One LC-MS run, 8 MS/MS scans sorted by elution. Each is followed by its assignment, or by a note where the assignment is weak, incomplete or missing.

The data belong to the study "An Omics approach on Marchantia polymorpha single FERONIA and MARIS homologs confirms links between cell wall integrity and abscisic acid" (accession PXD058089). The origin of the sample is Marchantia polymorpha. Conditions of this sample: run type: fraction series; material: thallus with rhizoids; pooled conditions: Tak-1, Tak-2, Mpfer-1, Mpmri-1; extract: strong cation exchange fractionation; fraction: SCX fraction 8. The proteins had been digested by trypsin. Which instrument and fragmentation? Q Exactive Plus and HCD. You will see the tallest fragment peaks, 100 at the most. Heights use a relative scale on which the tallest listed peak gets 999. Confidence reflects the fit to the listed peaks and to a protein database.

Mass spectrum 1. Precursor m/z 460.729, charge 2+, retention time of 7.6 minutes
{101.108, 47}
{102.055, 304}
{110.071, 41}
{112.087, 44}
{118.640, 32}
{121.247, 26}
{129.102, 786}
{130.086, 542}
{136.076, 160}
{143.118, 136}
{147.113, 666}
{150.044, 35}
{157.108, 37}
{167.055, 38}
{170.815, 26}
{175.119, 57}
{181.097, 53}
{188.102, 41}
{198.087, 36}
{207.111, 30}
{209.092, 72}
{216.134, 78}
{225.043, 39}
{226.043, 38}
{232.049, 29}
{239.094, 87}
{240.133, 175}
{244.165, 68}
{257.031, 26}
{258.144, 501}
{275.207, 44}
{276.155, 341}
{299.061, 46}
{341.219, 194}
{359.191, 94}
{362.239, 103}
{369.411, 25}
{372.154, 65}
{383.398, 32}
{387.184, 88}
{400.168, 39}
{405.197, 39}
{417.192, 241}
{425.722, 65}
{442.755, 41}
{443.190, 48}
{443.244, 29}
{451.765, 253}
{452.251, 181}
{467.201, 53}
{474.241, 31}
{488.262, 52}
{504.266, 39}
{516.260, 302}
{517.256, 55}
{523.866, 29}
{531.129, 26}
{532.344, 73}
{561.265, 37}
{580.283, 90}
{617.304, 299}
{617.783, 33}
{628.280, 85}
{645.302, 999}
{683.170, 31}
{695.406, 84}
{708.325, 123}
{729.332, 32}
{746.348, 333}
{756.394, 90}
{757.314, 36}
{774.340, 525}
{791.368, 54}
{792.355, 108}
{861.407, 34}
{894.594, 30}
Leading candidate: RMEVEEK
Certainty: 55%
Next best: something unlisted (45%)
Fragment ions:
- 101.11: imm K
- 102.06: imm E
- 112.09: imm R-NH3
- 129.10: y1-H2O
- 130.09: y1-NH3
- 147.11: y1
- 258.14: y2-H2O
- 276.16: y2
- 387.18: y3-H2O
- 400.17: b3-NH3
- 405.20: y3
- 417.19: b3
- 488.26: a4
- 504.27: y4
- 516.26: b4
- 617.30: a5
- 628.28: b5-NH3
- 645.30: b5
- 746.35: a6
- 757.31: b6-NH3
- 774.34: b6

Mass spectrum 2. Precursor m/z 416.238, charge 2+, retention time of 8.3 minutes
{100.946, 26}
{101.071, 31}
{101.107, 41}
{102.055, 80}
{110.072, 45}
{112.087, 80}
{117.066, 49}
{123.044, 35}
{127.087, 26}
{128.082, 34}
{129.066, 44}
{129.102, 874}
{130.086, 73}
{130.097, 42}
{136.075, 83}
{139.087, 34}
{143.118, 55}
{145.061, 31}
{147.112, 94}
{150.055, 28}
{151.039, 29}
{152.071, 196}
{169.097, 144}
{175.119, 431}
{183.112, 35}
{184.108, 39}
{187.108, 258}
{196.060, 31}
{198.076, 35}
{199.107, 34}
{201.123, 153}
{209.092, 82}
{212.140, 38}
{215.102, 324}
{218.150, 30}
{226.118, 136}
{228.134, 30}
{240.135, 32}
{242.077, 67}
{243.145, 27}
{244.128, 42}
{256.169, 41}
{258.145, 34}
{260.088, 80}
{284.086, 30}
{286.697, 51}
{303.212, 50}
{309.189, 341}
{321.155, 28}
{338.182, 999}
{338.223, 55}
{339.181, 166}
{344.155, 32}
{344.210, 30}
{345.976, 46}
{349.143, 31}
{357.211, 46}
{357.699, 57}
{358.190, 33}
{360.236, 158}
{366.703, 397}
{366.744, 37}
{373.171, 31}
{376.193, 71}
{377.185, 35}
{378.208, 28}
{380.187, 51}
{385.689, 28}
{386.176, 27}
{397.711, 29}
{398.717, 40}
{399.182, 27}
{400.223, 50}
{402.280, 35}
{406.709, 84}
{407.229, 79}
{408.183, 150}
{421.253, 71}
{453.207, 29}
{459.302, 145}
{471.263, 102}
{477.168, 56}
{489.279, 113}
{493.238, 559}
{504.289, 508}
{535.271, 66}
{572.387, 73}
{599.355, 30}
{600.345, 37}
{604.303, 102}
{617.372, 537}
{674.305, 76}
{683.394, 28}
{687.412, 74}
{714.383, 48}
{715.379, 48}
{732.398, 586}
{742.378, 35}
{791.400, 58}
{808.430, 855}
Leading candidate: GSDLVGKR
Certainty: 85%
Next best: VDLSNRK (10%)
Modifications: none
Fragment ions, taking the likeliest candidate:
- 101.11: imm K
- 112.09: imm R-NH3
- 117.07: a2
- 145.06: b2
- 175.12: y1
- 242.08: b3-H2O
- 260.09: b3
- 286.70: y5++
- 303.21: y2
- 344.21: y6++
- 360.24: y3
- 373.17: b4
- 407.23: precursor-H2O++
- 459.30: y4
- 572.39: y5
- 687.41: y6

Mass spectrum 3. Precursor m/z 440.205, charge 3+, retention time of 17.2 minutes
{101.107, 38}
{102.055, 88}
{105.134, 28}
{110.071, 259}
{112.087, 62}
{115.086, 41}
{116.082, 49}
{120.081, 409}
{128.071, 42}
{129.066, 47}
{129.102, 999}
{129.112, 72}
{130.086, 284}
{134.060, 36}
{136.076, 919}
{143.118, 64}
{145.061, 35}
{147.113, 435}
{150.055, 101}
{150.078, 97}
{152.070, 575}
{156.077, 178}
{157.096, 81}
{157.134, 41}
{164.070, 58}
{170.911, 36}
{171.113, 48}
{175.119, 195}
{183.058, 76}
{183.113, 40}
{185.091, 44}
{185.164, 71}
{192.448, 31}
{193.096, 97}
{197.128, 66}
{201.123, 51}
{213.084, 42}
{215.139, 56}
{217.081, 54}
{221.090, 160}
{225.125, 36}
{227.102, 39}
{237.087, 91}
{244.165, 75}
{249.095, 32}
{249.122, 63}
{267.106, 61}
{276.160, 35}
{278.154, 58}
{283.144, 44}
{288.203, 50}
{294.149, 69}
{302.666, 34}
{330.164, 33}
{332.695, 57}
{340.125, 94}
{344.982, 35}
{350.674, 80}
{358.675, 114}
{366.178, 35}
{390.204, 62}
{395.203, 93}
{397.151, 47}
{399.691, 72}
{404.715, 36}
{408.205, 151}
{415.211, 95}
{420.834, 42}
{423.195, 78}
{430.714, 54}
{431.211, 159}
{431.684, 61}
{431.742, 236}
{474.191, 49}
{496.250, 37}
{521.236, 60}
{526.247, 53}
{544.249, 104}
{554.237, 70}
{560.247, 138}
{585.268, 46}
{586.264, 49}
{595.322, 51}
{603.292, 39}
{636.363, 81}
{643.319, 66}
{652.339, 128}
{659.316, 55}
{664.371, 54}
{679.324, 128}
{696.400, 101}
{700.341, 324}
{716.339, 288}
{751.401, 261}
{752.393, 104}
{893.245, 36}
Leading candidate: no reliable match

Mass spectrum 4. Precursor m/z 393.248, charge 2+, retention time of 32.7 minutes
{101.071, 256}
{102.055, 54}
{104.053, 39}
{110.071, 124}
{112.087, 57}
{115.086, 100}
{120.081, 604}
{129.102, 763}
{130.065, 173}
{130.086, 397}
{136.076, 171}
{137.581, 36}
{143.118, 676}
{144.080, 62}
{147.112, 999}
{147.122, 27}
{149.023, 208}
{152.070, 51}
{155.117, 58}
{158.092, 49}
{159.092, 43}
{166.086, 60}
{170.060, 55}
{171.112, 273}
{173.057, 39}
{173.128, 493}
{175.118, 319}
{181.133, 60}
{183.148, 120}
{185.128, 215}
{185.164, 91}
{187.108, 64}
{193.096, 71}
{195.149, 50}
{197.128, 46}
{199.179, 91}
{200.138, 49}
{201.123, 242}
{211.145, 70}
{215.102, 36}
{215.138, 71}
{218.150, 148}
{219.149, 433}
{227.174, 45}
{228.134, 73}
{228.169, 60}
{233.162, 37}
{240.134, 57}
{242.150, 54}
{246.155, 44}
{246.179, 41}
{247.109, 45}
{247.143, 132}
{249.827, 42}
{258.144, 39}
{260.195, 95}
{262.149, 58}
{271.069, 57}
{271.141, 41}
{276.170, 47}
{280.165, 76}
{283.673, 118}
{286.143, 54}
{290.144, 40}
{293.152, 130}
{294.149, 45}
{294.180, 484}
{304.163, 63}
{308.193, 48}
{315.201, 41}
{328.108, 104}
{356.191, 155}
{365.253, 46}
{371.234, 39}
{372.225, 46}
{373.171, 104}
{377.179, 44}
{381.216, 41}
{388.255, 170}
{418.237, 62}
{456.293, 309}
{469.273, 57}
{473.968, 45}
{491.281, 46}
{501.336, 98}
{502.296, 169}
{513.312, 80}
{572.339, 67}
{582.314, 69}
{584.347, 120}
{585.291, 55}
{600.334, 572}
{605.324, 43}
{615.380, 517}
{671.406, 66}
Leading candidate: AVINQLK
Certainty: 75%
Next best: something unlisted (25%)
Fragment ions:
- 101.07: imm Q
- 129.10: y1-H2O
- 130.09: y1-NH3
- 143.12: a2
- 147.11: y1
- 171.11: b2
- 260.20: y2
- 308.19: y5++
- 356.19: internal INQ
- 381.22: b4-NH3
- 388.26: y3
- 469.27: internal INQL
- 502.30: y4
- 615.38: y5

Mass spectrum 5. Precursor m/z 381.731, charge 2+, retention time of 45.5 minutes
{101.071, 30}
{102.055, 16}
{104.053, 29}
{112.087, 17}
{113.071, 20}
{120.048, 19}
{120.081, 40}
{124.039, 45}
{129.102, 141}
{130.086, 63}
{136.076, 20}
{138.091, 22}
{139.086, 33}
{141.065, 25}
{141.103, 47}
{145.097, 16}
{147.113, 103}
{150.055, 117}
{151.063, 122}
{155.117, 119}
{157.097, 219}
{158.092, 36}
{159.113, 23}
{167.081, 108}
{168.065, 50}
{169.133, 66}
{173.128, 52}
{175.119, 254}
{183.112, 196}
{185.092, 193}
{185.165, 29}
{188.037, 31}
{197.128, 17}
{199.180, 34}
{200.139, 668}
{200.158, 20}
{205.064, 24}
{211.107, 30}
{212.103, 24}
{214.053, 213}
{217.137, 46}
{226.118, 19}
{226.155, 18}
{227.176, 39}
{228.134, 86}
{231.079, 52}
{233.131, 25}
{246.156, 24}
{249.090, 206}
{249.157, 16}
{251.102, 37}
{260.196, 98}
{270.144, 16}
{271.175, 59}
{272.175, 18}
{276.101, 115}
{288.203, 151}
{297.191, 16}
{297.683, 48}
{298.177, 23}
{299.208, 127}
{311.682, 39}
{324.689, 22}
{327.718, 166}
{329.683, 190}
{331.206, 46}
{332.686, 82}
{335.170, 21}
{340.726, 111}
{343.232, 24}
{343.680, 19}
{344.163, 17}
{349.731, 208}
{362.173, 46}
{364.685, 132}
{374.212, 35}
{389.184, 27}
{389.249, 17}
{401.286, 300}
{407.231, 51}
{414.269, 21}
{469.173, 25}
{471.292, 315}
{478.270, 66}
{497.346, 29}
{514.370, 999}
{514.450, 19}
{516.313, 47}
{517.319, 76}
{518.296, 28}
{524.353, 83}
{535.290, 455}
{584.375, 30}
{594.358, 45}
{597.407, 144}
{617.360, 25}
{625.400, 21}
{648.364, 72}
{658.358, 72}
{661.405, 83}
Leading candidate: KVAGM[+15.9949]LK
Certainty: 70%
Next best: something unlisted (30%)
Fragment ions:
- 104.05: imm M
- 129.10: y1-H2O
- 130.09: y1-NH3
- 147.11: y1
- 260.20: y2
- 299.21: b3
- 343.23: y3-CH4SO
- 349.73: precursor-CH4SO++
- 407.23: y3
- 471.29: y5-CH4SO
- 535.29: y5

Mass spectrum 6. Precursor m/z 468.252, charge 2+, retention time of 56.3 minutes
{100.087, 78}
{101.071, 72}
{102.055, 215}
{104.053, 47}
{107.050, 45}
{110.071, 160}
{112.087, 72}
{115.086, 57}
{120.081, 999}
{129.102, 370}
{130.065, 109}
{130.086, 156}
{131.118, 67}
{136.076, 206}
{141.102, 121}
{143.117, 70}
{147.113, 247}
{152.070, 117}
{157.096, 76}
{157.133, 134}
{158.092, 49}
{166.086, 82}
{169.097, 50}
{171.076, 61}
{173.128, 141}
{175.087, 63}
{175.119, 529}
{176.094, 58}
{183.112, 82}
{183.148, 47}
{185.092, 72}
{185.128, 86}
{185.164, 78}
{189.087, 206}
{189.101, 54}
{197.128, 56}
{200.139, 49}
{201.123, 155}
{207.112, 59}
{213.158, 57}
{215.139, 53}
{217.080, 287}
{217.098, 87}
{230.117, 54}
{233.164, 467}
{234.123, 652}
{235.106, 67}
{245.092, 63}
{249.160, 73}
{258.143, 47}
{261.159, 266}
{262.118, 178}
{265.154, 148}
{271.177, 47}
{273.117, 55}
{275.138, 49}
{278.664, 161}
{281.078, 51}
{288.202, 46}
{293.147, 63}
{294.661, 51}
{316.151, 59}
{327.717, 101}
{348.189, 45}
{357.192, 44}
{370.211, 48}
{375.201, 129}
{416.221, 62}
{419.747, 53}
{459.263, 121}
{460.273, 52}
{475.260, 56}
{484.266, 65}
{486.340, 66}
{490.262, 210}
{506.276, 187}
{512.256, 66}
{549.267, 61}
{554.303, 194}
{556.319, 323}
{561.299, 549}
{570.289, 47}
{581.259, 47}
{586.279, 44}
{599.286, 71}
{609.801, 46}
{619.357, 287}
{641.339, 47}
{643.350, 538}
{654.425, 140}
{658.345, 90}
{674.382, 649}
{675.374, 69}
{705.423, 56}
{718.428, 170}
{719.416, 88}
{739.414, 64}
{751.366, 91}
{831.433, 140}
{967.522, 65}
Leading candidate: NFLATVDR
Certainty: 60%
Next best: something unlisted (40%)
Fragment ions:
- 112.09: imm R-NH3
- 120.08: imm F
- 158.09: y1-NH3
- 175.12: y1
- 234.12: a2
- 245.09: b2-NH3
- 262.12: b2
- 273.12: y2-NH3
- 316.15: internal TVD
- 357.19: b3-H2O
- 375.20: b3
- 490.26: y4
- 561.30: y5
- 674.38: y6

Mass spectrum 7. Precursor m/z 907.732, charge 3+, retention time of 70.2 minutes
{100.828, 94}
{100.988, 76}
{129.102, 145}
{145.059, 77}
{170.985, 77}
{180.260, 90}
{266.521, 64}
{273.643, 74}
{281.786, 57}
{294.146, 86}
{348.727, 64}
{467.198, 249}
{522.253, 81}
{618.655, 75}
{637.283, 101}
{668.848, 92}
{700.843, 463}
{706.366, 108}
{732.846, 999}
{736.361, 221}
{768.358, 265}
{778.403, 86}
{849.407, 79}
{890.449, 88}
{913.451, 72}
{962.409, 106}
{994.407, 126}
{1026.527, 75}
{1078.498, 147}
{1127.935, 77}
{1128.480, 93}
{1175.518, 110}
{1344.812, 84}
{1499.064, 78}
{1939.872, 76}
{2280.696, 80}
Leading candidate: unassigned

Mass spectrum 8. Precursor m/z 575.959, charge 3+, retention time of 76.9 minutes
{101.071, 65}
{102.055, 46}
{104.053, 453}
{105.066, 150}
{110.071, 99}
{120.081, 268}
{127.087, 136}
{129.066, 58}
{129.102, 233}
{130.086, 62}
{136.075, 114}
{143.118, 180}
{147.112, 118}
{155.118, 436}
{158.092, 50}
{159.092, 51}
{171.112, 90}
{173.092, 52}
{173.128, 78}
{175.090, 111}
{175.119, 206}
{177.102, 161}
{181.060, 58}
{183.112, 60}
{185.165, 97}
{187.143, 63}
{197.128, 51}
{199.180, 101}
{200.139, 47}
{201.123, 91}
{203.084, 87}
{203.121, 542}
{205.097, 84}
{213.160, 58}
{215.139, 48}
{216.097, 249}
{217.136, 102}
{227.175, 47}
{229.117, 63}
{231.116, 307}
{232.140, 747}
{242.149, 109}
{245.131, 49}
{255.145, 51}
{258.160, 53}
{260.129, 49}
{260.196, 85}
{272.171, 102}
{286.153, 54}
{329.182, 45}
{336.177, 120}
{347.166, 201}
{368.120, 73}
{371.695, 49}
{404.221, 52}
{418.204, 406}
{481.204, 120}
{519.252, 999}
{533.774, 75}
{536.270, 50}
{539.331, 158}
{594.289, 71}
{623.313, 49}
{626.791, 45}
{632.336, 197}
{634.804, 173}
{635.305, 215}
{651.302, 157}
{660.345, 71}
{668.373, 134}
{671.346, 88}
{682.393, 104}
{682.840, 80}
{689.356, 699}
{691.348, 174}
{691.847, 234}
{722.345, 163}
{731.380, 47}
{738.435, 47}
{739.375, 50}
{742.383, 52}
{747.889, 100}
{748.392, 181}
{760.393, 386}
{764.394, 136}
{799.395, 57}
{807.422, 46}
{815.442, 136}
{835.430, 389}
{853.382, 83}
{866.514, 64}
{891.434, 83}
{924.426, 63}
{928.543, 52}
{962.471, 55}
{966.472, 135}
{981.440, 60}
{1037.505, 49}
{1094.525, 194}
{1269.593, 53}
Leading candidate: no confident match